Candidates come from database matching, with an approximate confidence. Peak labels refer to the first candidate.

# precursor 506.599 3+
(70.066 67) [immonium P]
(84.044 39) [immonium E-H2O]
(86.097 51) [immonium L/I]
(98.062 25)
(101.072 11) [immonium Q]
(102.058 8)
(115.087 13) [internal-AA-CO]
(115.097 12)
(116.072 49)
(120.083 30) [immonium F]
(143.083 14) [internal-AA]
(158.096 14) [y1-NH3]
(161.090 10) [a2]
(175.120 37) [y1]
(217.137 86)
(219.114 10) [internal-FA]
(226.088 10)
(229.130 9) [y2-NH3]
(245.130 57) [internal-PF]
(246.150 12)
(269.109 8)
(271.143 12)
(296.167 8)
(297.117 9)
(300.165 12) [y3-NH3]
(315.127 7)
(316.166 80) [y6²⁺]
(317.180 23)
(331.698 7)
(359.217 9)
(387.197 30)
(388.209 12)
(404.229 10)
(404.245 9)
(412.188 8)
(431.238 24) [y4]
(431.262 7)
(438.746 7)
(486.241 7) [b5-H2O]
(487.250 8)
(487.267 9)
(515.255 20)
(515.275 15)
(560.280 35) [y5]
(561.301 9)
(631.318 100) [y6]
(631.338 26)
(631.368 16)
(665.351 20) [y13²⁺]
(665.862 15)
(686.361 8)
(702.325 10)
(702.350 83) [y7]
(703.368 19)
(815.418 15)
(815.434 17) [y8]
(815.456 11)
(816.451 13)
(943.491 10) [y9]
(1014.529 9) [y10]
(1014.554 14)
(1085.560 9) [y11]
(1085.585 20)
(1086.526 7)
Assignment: STPFAAQLAAENAAR
Assignment confidence: 99%
PTMs: none
Formula: C65H104N20O22
Intensity explained: 56%
Bond coverage: 10 of 14
Protein: Small ribosomal subunit protein uS11 (rpsK, A0QSL6)
Species: Mycolicibacterium smegmatis
Neutral mass: 1516.775 Da

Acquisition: The analysed material came from Mycolicibacterium smegmatis MKD8. The study asks which proteins interact with mycobacterial FtsK through its unusual N-terminal extension. Full-length FtsK and an N-terminally truncated FtsK (sFtsK), each C-terminally fused to HaloTag and expressed in Mycobacterium smegmatis, were pulled down with HaloTag beads. Their interactomes were compared by LC-MS/MS in four biological replicates each. Enzyme: trypsin. Data acquired on Synapt XS.